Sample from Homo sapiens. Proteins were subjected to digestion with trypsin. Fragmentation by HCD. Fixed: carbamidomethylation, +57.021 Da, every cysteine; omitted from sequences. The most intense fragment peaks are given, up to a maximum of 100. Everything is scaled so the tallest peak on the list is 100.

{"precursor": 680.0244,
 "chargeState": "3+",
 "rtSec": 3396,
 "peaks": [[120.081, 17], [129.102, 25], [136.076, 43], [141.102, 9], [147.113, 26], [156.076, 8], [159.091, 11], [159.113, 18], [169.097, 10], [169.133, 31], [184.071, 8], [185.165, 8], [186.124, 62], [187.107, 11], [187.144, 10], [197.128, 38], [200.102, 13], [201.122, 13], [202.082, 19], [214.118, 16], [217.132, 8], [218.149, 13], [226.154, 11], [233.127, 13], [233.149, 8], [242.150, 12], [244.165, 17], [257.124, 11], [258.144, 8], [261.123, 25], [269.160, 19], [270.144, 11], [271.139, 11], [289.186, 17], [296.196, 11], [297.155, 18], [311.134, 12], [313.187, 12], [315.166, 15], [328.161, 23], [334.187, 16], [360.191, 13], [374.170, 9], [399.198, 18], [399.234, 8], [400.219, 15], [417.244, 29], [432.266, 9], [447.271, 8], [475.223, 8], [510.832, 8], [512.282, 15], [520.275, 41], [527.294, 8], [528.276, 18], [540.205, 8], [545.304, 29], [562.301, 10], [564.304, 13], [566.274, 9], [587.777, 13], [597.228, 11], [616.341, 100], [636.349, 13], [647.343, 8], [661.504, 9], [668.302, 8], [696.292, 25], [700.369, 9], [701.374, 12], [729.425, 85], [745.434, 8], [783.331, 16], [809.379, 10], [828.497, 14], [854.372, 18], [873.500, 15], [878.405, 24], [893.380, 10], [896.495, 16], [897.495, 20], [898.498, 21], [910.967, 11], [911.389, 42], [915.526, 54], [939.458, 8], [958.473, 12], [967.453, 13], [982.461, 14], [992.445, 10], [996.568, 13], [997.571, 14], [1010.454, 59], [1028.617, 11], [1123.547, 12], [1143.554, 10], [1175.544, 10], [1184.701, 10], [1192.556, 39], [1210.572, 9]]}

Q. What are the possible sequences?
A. (carb)-GTLSDEHAGVISVLAQQAAK, 0.99

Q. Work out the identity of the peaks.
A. [(129.102, "y1-18"), (147.113, "y1"), (159.113, "SV-28 internal"), (169.097, "SV-18 internal"), (184.071, "b2-18"), (187.107, "SV internal"), (200.102, "AQ internal"), (201.122, "y2-17"), (202.082, "b2"), (218.149, "y2"), (257.124, "QQ internal"), (271.139, "QAA internal"), (289.186, "y3"), (297.155, "b3-18"), (313.187, "LAQ internal"), (315.166, "b3"), (328.161, "AQQ internal"), (399.198, "AQQA internal"), (399.234, "y4-18"), (400.219, "y4-17"), (417.244, "y4"), (528.276, "y5-17"), (545.304, "y5"), (616.341, "y6"), (729.425, "y7"), (783.331, "b7"), (828.497, "y8"), (854.372, "b8"), (893.380, "b9-18"), (898.498, "y9-17"), (910.967, "b18(2+)"), (911.389, "b9"), (915.526, "y9"), (982.461, "a10"), (992.445, "b10-18"), (1010.454, "b10"), (1028.617, "y10"), (1123.547, "b11"), (1184.701, "y12"), (1192.556, "b12-18"), (1210.572, "b12")]